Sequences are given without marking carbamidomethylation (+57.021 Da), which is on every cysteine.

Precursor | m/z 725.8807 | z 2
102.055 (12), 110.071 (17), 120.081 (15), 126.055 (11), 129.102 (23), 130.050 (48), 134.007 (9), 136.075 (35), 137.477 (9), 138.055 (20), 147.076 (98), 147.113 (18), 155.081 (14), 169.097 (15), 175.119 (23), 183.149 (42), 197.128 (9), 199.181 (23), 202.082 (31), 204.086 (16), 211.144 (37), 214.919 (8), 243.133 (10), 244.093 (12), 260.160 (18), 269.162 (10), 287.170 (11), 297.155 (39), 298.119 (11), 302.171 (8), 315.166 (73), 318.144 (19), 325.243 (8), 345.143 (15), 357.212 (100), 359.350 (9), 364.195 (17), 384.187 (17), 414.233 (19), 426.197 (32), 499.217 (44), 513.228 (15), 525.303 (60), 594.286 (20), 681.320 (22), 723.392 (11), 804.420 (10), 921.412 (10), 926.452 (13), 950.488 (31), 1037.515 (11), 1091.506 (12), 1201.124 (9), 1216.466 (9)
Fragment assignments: 147.076 = y1+ +Q, 260.160 = y2+ +L, 357.212 = y3+ +P, 525.303 = y5+ +PA, 950.488 = y9+, 1037.515 = y10+ +S, 202.082 = b2+ +NS, 315.166 = b3+ +L, 414.233 = b4+ +V, 926.452 = b9+, 130.050 = y1-NH3+, 243.133 = y2-NH3+, 297.155 = b3-H2O+, 287.170 = a3+, 169.097 = internal PA, 183.149 = internal PL-CO, 211.144 = internal PL, 384.187 = internal SPAQ, 426.197 = internal PAQE, 594.286 = internal PAQEPA, 102.055 = Imm-E
Best candidate: NSLVSPAQEPAPLQ
Conf.: very strong
PTMs: none | Molecular formula: C63H103N17O22 | Theoretical neutral mass: 1449.7464 Da | Error: +0.3 ppm | Share of listed intensity explained: 60% | Backbone bonds with an ion: 8 of 13 | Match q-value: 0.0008 | Protein: Calcium/calmodulin-dependent protein kinase type II subunit gamma (CAMK2G, Q13555) | Residues: 348-361 | Protein's organism: Homo sapiens | Precursor neutral mass: 1449.747 Da | Specificity: one end was not made by the enzyme | Order not fixed by the main ion series: N1-S2, P6-E9, P10-A11

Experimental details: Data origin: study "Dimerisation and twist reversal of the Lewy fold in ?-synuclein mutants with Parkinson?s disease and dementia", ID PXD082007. Organism(s): Homo sapiens. Recorded for this sample: material: brain; extract: sarkosyl-insoluble fraction; clinical group: Parkinson's disease; method: label-free LC-MS/MS, Q Exactive Plus. The proteins were cleaved with trypsin. Fragmentation = HCD.